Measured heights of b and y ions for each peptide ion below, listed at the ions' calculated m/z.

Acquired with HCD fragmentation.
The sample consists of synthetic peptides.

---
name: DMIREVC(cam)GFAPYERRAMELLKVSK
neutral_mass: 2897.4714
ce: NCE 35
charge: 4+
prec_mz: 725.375
masses: [147.113,234.145,247.075,333.213,444.271,516.260,573.991,645.302,687.476,738.008,744.371,775.703,795.080,813.397,856.096,860.482,889.119,896.001,918.129,961.423,1179.529]
heights: [0.296,0.479,0.085,0.099,0.070,0.028,0.042,0.085,0.028,0.141,0.056,0.085,0.042,0.155,1.000,0.113,0.239,0.042,0.113,0.113,0.028]
label: ["y1","y2","b2","y3","y11^3+","b4","y14^3+","b5","y6","b18^3+","b6","b19^3+","y20^3+","b20^3+","b21^3+","y14^2+","b22^3+","y15^2+","b23^3+","b8","b10"]

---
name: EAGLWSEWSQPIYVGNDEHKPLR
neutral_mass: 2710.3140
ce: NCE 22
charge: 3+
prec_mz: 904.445
masses: [258.108,371.193,533.275,557.272,769.410,773.346,833.439,876.955,969.995,1034.516,1078.032,1171.072,1256.124]
heights: [0.095,0.190,0.048,0.238,0.238,0.095,0.095,0.428,0.428,0.238,1.000,0.667,0.048]
label: ["b3","b4","y9^2+","b5","y13^2+","b7","y14^2+","y15^2+","y16^2+","y17^2+","y18^2+","y19^2+","y21^2+"]

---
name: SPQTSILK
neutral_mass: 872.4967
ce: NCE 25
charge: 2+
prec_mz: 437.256
masses: [147.113,185.092,260.197,313.151,345.213,373.281,393.740,414.198,460.313,501.230,561.361,614.314,689.419,727.398,786.472]
heights: [0.210,0.160,0.180,0.020,0.060,0.010,1.000,0.030,0.050,0.010,0.230,0.040,0.340,0.030,0.050]
label: ["y1","b2","y2","b3","y6^2+","y3","y7^2+","b4","y4","b5","y5","b6","y6","b7","y7"]

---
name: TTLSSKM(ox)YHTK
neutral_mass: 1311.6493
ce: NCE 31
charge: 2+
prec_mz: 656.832
masses: [147.113,203.103,248.160,316.187,385.219,403.219,499.242,533.255,548.283,555.784,583.779,606.308,695.318,823.413,910.445,997.477,1065.503,1110.561]
heights: [0.220,0.730,0.570,0.090,0.140,0.120,0.440,0.270,0.090,0.890,0.420,0.240,0.220,0.080,0.440,1.000,0.130,0.540]
label: ["y1","b2","y2","b3","y3","b4","y8^2+","b9^2+","y4","y9^2+","b10^2+","y10^2+","y5","y6","y7","y8","b9","y9"]

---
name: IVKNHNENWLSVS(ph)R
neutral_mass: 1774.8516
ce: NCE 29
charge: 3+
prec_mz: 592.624
masses: [175.119,213.160,353.703,418.225,455.298,475.246,528.218,568.286,592.357,624.828,641.302,782.357,827.381,835.442,949.485,1135.564]
heights: [0.250,0.850,0.220,0.390,0.070,0.650,0.310,1.000,0.300,0.330,0.190,0.160,0.100,0.160,0.390,0.130]
label: ["y1","b2","b6^2+","b7^2+","b4","b8^2+","y4","b9^2+","b5","b10^2+","y5","y12^2+","y6","b7","b8","b9"]

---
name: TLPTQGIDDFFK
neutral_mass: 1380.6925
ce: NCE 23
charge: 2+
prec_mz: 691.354
masses: [215.139,584.288,640.830,841.409,969.468,1070.515,1167.568]
heights: [0.090,1.000,0.010,0.030,0.020,0.010,0.110]
label: ["b2","y10^2+","y11^2+","y7","y8","y9","y10"]

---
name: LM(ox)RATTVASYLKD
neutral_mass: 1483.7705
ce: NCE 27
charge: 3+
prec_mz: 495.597
masses: [134.045,244.636,262.140,269.647,295.160,313.163,345.684,348.682,375.224,395.218,398.216,417.228,430.737,448.740,488.265,538.287,589.313,612.326,612.833,625.319,686.350,690.360,696.356,789.429,795.425,860.466,896.472,947.498,1110.561]
heights: [0.060,0.020,0.440,0.040,0.070,0.060,0.210,0.080,0.270,0.160,0.020,0.030,0.070,0.010,0.040,0.310,0.170,0.030,0.070,0.740,0.100,0.750,1.000,0.270,0.140,0.070,0.050,0.040,0.040]
label: ["y1","b4^2+","y2","y4^2+","b5^2+","y5^2+","b6^2+","y6^2+","y3","b7^2+","y7^2+","b3","b8^2+","y8^2+","b4","y4","b5","b11^2+","y11^2+","y5","y12^2+","b6","y6","b7","y7","b8","y8","b9","b10"]

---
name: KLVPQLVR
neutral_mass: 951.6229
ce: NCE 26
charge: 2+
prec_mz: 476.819
masses: [175.119,242.186,306.695,341.255,356.229,515.330,612.383,711.451,824.535]
heights: [0.030,0.060,0.060,0.220,0.030,0.010,1.000,0.380,0.280]
label: ["y1","b2","y5^2+","b3","y6^2+","y4","y5","y6","y7"]

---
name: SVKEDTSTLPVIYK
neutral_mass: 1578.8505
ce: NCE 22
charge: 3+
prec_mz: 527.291
masses: [147.113,187.108,310.194,330.664,366.736,374.180,423.260,424.703,460.776,481.245,522.329,559.272,619.381,660.320,697.382,732.465,747.352,833.513,848.400,920.545,961.484]
heights: [0.020,0.040,0.270,0.020,0.050,0.010,0.030,0.030,0.020,0.020,0.020,0.020,1.000,0.060,0.050,0.120,0.050,0.100,0.200,0.020,0.050]
label: ["y1","b2","y5^2+","b6^2+","y6^2+","b7^2+","y3","b8^2+","y8^2+","b9^2+","y4","b5","y5","b6","y12^2+","y6","b7","y7","b8","y8","b9"]